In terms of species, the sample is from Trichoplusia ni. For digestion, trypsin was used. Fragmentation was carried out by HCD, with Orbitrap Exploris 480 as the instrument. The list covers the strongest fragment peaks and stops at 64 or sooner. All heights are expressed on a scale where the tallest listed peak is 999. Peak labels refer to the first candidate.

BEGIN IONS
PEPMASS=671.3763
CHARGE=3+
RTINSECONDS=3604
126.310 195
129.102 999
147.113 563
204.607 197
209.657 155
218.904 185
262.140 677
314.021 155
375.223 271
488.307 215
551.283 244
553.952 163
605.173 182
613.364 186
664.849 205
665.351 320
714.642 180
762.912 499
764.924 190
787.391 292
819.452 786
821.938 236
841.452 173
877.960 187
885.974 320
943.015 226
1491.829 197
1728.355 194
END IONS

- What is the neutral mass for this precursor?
  In daltons, 2011.107, from (m/z − 1.00728) × 3.

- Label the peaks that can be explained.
  y1 at 147.113, y2 at 262.140, y3 at 375.223, y4 at 488.307, y11++ at 613.364, y14++ at 764.924, y15++ at 821.938, y16++ at 885.974, b7 at 787.391, b10++ at 551.283, b12++ at 664.849, b14++ at 762.912, b15++ at 819.452, y1-H2O at 129.102, b12++ M+1 at 665.351

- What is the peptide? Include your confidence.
  KLQNSTDASRNLPVLIDK
Estimated probability: 99%
Other candidates: none found

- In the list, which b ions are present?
  b7, b10, b12, b14 and b15.

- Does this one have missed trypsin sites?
  2, located after K1 and R10.